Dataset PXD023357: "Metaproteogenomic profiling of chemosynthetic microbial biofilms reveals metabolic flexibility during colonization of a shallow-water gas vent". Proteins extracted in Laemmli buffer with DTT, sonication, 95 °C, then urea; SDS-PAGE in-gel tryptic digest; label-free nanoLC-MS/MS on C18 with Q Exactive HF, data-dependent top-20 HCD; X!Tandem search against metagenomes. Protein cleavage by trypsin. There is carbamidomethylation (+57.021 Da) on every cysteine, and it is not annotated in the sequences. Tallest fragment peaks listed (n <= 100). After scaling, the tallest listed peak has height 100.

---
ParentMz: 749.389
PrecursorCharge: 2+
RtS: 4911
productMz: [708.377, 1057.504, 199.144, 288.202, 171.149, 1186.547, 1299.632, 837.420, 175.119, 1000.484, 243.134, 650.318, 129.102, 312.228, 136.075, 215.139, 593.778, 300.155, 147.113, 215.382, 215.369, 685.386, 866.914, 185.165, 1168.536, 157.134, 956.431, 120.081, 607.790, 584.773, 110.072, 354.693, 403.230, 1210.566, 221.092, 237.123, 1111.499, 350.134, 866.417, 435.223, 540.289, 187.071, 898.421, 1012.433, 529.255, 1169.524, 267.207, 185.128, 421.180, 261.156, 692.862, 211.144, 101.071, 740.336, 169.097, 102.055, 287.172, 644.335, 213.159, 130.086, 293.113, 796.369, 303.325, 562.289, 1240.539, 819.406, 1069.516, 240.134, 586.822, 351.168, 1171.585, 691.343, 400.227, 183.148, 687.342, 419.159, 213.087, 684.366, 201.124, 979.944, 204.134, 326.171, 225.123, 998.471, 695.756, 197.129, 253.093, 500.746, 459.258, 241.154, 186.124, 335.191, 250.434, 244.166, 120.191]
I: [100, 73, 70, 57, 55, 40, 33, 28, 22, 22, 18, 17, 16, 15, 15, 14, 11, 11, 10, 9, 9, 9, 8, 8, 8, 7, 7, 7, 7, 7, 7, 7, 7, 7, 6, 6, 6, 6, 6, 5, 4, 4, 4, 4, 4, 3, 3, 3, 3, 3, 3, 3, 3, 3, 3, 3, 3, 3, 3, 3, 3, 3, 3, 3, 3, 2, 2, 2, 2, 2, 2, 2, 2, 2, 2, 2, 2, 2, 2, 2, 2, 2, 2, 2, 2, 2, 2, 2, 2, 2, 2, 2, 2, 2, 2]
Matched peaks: 102.055: imm. E | 110.072: imm. H | 136.075: imm. Y | 169.097: internal PA | 171.149: a2 | 175.119: y1 | 185.165: internal VL-CO | 187.071: internal EG | 199.144: b2 | 213.159: internal VL | 215.139: internal LE-CO | 221.092: internal GY | 225.123: internal LE-H2O | 243.134: internal LE | 253.093: internal HD | 288.202: y2 | 293.113: internal YE | 300.155: internal LEG | 312.228: b3 | 350.134: internal EGY | 354.693: y6 2+ | 403.230: y3 | 421.180: internal PAHD | 500.746: y8 2+ | 529.255: y9 2+ | 540.289: y4 | 584.773: y10-H2O 2+ | 593.778: y10 2+ | 650.318: y11 2+ | 708.377: y6 | 819.406: y7-H2O | 837.420: y7 | 1000.484: y8 | 1057.504: y9 | 1168.536: y10-H2O | 1169.524: y10-NH3 | 1186.547: y10 | 1210.566: b11 | 1299.632: y11
Sequences that fit:
1. VVLEGYEPAHDLR (99%)
Mods: none
Molecular formula: C67H104N18O21
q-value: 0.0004
Precursor neutral mass: 1496.763 Da